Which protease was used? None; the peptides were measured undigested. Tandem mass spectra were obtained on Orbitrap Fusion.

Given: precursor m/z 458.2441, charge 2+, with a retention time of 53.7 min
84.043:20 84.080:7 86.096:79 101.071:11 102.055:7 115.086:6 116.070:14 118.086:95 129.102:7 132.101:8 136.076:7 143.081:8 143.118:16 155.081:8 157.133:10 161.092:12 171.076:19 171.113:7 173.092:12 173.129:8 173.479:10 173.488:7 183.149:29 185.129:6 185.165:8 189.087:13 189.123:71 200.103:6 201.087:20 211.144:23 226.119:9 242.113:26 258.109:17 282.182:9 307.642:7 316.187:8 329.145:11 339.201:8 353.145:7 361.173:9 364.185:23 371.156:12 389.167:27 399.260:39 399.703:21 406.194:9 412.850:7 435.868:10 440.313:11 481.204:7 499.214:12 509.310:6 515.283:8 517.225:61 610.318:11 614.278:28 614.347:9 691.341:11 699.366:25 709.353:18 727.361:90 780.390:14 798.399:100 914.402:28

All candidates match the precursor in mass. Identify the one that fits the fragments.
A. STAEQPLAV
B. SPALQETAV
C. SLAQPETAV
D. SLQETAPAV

Select A (STAEQPLAV). Matched b and y ions per candidate: 9 for A, 4 for B, 4 for C and 4 for D.

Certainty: 99%
Assignments:
mz,ion
84.043,Imm-E-H2O
86.096,Imm-L/I
101.071,Imm-Q
102.055,Imm-E
118.086,y1
155.081,TA-H2O internal
157.133,LA-CO internal
161.092,a2
171.076,b2-H2O
171.113,y2-H2O
173.092,TA internal
183.149,PL-CO internal
185.129,LA internal
189.087,b2
189.123,y2
201.087,AE internal
211.144,PL internal
226.119,QP internal
242.113,b3-H2O
258.109,EQ internal
282.182,PLA internal
329.145,AEQ internal
339.201,QPL internal
361.173,a4
371.156,b4-H2O
389.167,b4
399.260,y4
499.214,b5-H2O
517.225,b5
614.278,b6
699.366,a7
709.353,b7-H2O
727.361,b7
780.390,b8-H2O
798.399,b8